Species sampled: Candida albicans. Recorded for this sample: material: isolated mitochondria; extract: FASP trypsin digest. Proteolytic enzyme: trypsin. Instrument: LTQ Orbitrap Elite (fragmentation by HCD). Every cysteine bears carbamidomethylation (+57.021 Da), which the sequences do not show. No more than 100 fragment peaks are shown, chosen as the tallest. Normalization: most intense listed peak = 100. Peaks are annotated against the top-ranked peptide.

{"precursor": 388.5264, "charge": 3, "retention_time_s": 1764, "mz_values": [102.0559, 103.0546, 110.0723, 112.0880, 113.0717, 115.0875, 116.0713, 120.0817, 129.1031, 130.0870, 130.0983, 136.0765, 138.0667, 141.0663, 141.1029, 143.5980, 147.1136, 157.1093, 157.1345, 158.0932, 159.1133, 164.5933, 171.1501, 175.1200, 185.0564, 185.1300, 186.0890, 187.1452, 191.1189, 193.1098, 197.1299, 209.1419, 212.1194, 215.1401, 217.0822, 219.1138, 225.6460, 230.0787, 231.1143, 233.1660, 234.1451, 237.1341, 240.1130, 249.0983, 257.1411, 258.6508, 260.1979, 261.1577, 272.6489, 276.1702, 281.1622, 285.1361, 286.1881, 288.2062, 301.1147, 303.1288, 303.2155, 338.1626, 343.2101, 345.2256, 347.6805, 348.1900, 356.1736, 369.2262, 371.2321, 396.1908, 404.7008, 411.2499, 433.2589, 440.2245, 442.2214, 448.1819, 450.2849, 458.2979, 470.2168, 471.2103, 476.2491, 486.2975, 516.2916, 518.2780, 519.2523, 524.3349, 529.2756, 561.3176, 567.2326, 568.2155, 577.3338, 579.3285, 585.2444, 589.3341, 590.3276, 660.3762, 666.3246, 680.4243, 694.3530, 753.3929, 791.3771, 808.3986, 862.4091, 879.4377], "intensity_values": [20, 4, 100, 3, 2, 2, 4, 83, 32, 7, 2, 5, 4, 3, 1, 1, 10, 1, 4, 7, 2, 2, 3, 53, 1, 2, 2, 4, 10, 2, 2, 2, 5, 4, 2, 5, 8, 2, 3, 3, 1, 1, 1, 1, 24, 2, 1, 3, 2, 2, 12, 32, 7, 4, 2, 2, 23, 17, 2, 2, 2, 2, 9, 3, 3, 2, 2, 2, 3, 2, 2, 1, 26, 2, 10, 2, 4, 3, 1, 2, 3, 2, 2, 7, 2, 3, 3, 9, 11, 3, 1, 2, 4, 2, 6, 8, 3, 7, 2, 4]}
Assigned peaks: 175.1200 -> y(1)+ +R, 303.2155 -> y(2)+ +K, 450.2849 -> y(3)+ +F, 225.6460 -> y(3)++, 579.3285 -> y(4)+ +E, 694.3530 -> y(5)+ +D, 347.6805 -> y(5)++, 808.3986 -> y(6)+ +N, 404.7008 -> y(6)++, 879.4377 -> y(7)+ +A, 440.2245 -> y(7)++, 285.1361 -> b(2)+ +HF, 356.1736 -> b(3)+ +A, 470.2168 -> b(4)+ +N, 585.2444 -> b(5)+ +D, 157.1093 -> y(1)-H2O+, 158.0932 -> y(1)-NH3+, 286.1881 -> y(2)-NH3+, 143.5980 -> y(2)-NH3++, 433.2589 -> y(3)-NH3+, 561.3176 -> y(4)-H2O+, 281.1622 -> y(4)-H2O++, 791.3771 -> y(6)-NH3+, 396.1908 -> y(6)-NH3++, 862.4091 -> y(7)-NH3+, 338.1626 -> b(3)-H2O+, 567.2326 -> b(5)-H2O+, 568.2155 -> b(5)-NH3+, 257.1411 -> a(2)+, 442.2214 -> a(4)+, 186.0890 -> int(AN), 191.1189 -> int(FA-CO), 219.1138 -> int(FA), 230.0787 -> int(ND), 276.1702 -> int(FK), 301.1147 -> int(AND), 448.1819 -> int(FAND), 102.0559 -> Imm-E, 110.0723 -> Imm-H, 112.0880 -> Imm-R-NH3, 120.0817 -> Imm-F
Shortlist: {"HFANDEFKR": 0.99}
Modifications: none
Elemental formula: C52H74N16O15
Calculated monoisotopic mass: 1162.5520 Da
Mass error: +4.6 ppm
Explained intensity: 73%
Cleavages seen: 7 of 8
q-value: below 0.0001
Observed mass: 1162.557 Da